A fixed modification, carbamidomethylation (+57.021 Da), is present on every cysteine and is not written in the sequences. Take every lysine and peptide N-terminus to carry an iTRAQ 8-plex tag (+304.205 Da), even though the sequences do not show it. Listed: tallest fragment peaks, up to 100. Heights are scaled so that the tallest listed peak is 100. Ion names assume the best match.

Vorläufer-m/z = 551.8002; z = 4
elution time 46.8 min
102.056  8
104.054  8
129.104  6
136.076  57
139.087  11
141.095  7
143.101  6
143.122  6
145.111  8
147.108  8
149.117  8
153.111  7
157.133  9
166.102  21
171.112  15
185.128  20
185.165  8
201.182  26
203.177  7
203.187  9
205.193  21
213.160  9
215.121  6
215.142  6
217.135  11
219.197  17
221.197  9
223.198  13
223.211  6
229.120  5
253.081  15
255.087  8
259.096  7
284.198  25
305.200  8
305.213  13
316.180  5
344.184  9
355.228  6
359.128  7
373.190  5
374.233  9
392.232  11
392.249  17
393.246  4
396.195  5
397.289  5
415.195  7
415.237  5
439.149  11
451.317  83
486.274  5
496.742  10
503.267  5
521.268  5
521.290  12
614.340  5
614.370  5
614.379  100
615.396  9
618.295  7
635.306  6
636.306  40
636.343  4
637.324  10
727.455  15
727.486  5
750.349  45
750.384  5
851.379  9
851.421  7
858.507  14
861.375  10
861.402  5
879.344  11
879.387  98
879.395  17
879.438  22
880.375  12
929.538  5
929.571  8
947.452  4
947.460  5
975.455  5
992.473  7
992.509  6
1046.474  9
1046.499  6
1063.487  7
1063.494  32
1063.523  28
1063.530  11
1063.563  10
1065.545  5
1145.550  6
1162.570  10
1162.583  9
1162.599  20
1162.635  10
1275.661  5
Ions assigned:
* 104.054 = imm M
* 136.076 = imm Y
* 284.198 = internal IAV
* 305.213 = cleaved tag
* 392.249 = b1
* 415.237 = internal VIAM
* 451.317 = y1
* 503.267 = b2-H2O
* 521.290 = b2
* 614.379 = y2
* 618.295 = b3-H2O
* 636.306 = b3
* 727.455 = y3
* 750.349 = b4
* 858.507 = y4
* 861.402 = b5-H2O
* 879.395 = b5
* 929.538 = y5
* 975.455 = b6-NH3
* 992.473 = b6
* 1046.499 = b7-NH3
* 1063.523 = b7
* 1145.550 = b8-NH3
* 1162.583 = b8
* 1275.661 = b9
Putative IDs:
#1 SEDNEIAVIAMLYK: 0.99
PTMs: only the fixed ones
Calculated monoisotopic mass: 2203.2020 Da
Matched intensity: 40%
Protein match: Alpha-carbonic anhydrase domain-containing protein (Ahy_A02g005624, A0A445E7P8)
Protein positions: 145-158
Residues whose order the peaks leave open: none

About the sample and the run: The sample was sourced from Arachis hypogaea. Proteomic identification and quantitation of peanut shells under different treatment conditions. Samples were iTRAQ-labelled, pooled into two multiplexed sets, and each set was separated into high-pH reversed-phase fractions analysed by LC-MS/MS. Sample conditions: run type: fraction series; material: shell; extract: high-pH reversed-phase peptide fraction; itraq channels: mixed treatment conditions. Enzyme used for proteolysis: trypsin. Tandem mass spectra were obtained on TripleTOF 5600.